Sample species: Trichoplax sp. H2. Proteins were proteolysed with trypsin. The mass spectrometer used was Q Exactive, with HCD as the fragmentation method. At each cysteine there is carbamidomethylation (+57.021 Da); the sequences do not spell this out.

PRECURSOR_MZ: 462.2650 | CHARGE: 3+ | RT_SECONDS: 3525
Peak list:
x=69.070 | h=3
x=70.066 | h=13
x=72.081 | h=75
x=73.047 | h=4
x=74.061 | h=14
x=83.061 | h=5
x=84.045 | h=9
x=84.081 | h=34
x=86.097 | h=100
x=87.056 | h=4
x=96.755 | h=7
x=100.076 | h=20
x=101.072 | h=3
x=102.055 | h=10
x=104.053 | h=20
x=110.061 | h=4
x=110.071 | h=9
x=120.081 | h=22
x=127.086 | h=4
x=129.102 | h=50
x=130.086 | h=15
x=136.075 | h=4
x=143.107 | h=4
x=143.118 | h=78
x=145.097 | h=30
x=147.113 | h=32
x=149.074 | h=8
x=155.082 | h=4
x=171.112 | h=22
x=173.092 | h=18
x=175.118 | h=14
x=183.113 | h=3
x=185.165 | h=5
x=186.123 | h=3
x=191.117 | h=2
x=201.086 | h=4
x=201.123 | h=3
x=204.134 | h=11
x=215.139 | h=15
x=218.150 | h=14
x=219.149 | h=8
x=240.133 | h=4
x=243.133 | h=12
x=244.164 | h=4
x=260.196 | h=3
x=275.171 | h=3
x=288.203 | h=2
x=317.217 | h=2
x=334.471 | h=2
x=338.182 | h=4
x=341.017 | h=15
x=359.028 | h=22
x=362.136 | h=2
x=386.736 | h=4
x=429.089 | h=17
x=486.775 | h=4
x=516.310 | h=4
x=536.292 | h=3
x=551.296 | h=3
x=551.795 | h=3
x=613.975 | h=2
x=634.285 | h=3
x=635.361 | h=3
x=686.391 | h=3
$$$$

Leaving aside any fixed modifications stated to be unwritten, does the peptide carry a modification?
No.

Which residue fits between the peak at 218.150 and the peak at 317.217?
The separation is 99.067, consistent with valine (V) at residue mass 99.068.

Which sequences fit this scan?
AVIEAEKQAQVAK
Probability: 99%

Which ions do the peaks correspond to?
147.113 [y1 +K], 74.061 [y1 2+], 218.150 [y2 +A], 317.217 [y3 +V], 516.310 [y5 +AQ], 386.736 [y7 2+ +KQ], 486.775 [y9 2+ +AE], 551.296 [y10 2+ +E], 171.112 [b2 +AV], 129.102 [y1-H2O], 130.086 [y1-NH3], 201.123 [y2-NH3], 143.118 [a2], 173.092 [internal EA-CO], 201.086 [internal EA], 215.139 [internal IE-CO], 243.133 [internal IE], 72.081 [imm(V)], 84.045 [imm(E-H2O)], 84.081 [imm(K-NH3)], 86.097 [imm(L/I)], 101.072 [imm(Q)], 102.055 [imm(E)], 551.795 [y10 2+ iso1]

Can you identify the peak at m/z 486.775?
The peak at m/z 486.775 is the ion y9 2+, which here means the last 9 residues (AEKQAQVAK), charge 2+.

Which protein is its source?
Band 7 domain-containing protein (TRIADDRAFT_38143, B3S634, Trichoplax adhaerens), residues 213 to 225.

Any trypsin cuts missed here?
1 altogether: after K7.

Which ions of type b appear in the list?
b2.